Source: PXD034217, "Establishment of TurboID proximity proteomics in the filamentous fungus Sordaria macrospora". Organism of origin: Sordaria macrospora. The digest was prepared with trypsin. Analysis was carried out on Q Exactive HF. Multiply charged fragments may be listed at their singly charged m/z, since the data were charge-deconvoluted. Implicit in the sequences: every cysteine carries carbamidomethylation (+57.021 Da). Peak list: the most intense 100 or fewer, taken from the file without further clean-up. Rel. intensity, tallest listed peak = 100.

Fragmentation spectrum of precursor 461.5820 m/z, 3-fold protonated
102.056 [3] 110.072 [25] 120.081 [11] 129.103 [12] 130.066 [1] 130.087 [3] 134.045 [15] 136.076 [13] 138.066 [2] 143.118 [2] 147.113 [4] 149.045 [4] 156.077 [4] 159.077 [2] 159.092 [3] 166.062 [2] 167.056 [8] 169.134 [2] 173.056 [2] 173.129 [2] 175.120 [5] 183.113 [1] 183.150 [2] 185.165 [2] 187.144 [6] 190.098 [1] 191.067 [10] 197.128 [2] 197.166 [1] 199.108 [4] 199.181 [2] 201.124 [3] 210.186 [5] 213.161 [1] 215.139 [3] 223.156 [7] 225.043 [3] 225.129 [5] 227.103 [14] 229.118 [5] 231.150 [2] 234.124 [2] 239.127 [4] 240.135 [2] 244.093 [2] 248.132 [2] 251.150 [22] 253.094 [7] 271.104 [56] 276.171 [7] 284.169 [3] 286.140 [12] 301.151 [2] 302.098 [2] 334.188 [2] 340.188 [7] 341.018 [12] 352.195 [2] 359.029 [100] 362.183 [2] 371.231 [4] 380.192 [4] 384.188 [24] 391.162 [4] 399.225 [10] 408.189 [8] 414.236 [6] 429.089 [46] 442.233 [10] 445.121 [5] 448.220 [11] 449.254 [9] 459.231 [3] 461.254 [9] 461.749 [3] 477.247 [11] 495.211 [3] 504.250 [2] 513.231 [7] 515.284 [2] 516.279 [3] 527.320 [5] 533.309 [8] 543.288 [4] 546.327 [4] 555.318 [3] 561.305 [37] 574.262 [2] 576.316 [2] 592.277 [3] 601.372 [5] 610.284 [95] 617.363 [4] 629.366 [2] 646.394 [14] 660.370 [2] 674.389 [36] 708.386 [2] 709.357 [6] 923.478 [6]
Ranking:
- FKGDIIVPELHD | 99%
Mods: none
Chemical formula: C64H99N15O19
Monoisotopic mass: 1381.7242 Da
Error: +0.0 ppm
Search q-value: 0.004
Protein: Pyruvate carboxylase (SMACR_05967, A0A8S8ZUM7)
Position in protein: 487-498
Species: Sordaria macrospora
Peak identities:
m/z 102.06: Imm-E
m/z 110.07: Imm-H
m/z 120.08: Imm-F
m/z 134.05: y1
m/z 253.09: y2-H2O
m/z 271.10: y2
m/z 276.17: b2
m/z 286.14: GDI internal
m/z 301.15: KGD internal
m/z 340.19: PEL internal
m/z 362.18: ELH-H2O internal
m/z 380.19: ELH internal
m/z 384.19: y3
m/z 399.23: GDII internal
m/z 414.24: KGDI internal
m/z 448.22: b4
m/z 477.25: PELH internal
m/z 513.23: y4
m/z 533.31: a5
m/z 543.29: b5-H2O
m/z 561.31: b5
m/z 592.28: y5-H2O
m/z 610.28: y5
m/z 646.39: a6
m/z 674.39: b6
m/z 709.36: y6